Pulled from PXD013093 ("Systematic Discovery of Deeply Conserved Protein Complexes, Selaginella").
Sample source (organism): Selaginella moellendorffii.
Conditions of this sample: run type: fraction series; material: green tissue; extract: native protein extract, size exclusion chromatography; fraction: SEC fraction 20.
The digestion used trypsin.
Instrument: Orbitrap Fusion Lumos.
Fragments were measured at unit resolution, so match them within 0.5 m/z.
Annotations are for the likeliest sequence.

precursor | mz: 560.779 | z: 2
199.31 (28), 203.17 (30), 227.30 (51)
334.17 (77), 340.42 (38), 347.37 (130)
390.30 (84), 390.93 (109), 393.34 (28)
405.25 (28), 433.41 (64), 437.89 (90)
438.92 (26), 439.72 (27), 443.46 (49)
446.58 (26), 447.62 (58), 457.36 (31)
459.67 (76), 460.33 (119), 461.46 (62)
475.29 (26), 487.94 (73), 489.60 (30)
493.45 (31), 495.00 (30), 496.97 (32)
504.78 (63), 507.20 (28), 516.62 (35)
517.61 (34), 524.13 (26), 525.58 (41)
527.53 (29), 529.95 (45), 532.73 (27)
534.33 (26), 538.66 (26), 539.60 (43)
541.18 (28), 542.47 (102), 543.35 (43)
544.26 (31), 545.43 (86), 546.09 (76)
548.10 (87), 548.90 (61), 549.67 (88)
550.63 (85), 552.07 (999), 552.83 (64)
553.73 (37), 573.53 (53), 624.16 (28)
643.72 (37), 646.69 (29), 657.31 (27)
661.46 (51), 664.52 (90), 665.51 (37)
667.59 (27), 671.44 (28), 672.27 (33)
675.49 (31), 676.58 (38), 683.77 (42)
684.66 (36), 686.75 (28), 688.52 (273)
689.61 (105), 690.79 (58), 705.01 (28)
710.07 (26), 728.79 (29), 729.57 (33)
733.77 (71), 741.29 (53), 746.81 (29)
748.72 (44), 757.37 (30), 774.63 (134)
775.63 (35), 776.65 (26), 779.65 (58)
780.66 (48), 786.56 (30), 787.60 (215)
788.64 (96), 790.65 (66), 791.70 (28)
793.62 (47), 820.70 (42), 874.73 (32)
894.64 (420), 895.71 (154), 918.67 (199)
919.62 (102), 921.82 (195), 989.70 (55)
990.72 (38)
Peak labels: y3+ +GDR = 347.37; y4+ +L = 460.33; y5+ +L = 573.53; y6+ +D = 688.52; y7+ +V = 787.60; y8+ +M = 918.67; y9+ +A = 989.70; b2+ +MA = 203.17; b3+ +M = 334.17; b4+ +V = 433.41; b6+ +DL = 661.46; b7+ +L = 774.63; parent-H2O++ = 552.07; y6+ M+1 = 689.61; b7+ M+1 = 775.63; y7+ M+1 = 788.64; y8+ M+1 = 919.62; y9+ M+1 = 990.72
Leading candidate: MAMVDLLGDR 99%
PTMs: none
Chemical formula: C46H81N13O15S2
Calculated mass: 1119.5417 Da
Share of listed intensity explained: 39%
Bond coverage: 7 of 9
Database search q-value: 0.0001
Precursor neutral mass: 1119.543 Da
Order not fixed by the main ion series: G8-R10